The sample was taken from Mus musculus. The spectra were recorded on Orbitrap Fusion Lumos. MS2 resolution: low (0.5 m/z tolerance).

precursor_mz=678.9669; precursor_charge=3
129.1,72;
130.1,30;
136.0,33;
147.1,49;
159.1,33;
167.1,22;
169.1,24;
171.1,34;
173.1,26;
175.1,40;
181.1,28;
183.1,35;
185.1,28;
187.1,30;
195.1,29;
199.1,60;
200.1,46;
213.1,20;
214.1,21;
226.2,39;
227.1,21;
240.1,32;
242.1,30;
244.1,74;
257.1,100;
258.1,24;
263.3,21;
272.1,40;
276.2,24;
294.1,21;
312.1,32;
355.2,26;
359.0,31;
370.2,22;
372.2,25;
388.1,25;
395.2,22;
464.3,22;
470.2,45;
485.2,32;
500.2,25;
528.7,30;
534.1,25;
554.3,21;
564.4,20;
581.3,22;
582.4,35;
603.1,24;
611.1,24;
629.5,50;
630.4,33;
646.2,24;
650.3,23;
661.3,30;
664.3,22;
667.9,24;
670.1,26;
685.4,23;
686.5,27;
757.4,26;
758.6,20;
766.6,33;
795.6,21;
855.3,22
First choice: AQGMPTLTSTSS(ph)EGHPEPK (0.30); alternatively AQGMPTLTSTS(ph)SEGHPEPK (0.20); alternatively AQGMPT(ph)LTSTSSEGHPEPK (0.15); alternatively AQGMPTLTS(ph)TSSEGHPEPK (0.15)
Same sequence; the site is what is uncertain.
Precursor neutral mass: 2033.879 Da
Interpreted peaks (first sequence):
147.1: y1+
187.1: y3++
226.2: y2-H2O+
240.1: b3-NH3+
244.1: y2+
257.1: b3+
355.2: y3-H2O+
388.1: b4+
470.2: y4+
485.2: b5+
664.3: y6+
686.5: b13++